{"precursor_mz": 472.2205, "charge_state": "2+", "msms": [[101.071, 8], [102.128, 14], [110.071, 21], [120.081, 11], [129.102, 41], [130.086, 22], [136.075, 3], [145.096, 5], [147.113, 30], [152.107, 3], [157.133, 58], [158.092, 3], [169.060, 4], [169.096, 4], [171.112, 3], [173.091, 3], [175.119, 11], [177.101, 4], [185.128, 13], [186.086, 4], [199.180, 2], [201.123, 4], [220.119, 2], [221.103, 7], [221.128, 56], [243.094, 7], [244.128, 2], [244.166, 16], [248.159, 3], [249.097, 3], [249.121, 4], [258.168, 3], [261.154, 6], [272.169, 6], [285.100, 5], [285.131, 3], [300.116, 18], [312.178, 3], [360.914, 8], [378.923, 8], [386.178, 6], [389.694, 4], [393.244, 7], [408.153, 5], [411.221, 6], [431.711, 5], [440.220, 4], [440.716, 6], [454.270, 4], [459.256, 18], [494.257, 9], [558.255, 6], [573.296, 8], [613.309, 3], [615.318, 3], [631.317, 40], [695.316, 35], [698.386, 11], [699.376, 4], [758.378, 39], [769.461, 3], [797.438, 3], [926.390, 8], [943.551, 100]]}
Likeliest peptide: TFHM[+15.9949]YTK [0.99]
Formula: C43H62N10O12S
Mass error: -0.5 ppm
Species: Danio rerio
Neutral mass: 942.426 Da
Matched peaks:
147.113 → y1
248.159 → y2
411.221 → y3
558.255 → y4
695.316 → y5
249.121 → b2
386.178 → b3
129.102 → y1-H2O
130.086 → y1-NH3
494.257 → y4-CH4SO
631.317 → y5-CH4SO
221.128 → a2
440.220 → prec-CH4SO²⁺
110.071 → imm. H
120.081 → imm. F
136.075 → imm. Y

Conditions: Derived from Danio rerio. Recorded for this sample: material: larval heads. The proteins had been digested by trypsin. Tandem mass spectra were obtained on Q Exactive. Fragment m/z values are singly charged equivalents where a charge could be assigned, and as recorded otherwise.